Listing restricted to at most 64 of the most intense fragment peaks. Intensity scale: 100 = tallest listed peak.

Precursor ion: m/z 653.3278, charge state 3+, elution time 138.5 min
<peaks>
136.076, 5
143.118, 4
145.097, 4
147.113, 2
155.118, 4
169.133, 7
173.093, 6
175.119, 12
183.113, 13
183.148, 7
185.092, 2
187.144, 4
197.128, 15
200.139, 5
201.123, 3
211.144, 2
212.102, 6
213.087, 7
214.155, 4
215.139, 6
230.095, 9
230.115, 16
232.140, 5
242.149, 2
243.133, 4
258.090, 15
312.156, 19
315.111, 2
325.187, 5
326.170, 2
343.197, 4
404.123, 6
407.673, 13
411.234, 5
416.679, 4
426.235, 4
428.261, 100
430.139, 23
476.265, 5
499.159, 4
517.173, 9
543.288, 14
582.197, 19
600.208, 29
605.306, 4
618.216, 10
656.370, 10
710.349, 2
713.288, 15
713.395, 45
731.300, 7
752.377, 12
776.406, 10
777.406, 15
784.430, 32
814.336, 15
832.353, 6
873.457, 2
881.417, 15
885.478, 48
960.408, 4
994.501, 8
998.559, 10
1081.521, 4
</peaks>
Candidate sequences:
1. [+26.0157]-AC[+57.0215]GDSTLTQITAGLDPVGR: 0.90
Theoretical neutral mass: 1956.9575 Da; Precursor error: +2.1 ppm; Matched intensity: 76%; Cleavages seen: 16 of 18; Source protein: Guanine nucleotide-binding protein G(I)/G(S)/G(T) subunit beta-2 (Gnb2, P62880); Residues: 24-42; Organism: Mus musculus; Observed mass: 1956.962 Da; Residues the ladder does not order: A1-C2, P16-V17
Peak identities: 428.261: y4, 885.478: y9, 713.395: y7, 784.430: y8, 600.208: b6-H2O, 430.139: b4, 312.156: int(DPV), 230.115: int(TQ), 713.288: b7-H2O, 814.336: b8-H2O, 197.128: int(PV), 258.090: b2, 543.288: y5, 175.119: y1, 998.559: y10, 618.216: b6, 656.370: y6, 230.095: a2, 517.173: b5, 213.087: int(DP), 731.300: b7, 169.133: int(PV-CO), 212.102: int(TQ-H2O), 832.353: b8, 215.139: int(TL), 173.093: int(TA), 411.234: y4-NH3, 325.187: int(LTQ-H2O), 232.140: y2, 187.144: int(TL-CO), 960.408: b9, 343.197: int(LTQ), 499.159: b5-H2O, 145.097: int(TA-CO), 214.155: int(QI-CO), 315.111: b3, 326.170: int(LDP), 185.092: int(DP-CO), 242.149: int(QI)

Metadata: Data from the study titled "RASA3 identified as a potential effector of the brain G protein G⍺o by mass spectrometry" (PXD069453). Sample origin: Mus musculus. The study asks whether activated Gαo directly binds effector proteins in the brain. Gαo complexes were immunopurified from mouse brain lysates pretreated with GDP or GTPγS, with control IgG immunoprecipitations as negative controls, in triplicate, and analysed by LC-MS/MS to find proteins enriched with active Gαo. Conditions of this sample: material: whole brain lysate immunoprecipitate; treatment: anti-Gαo IP, GDP; dose: 100 µM nucleotide; extract: gel plug in-gel tryptic digest. The digestion used trypsin. Analysis was carried out on Q Exactive Plus.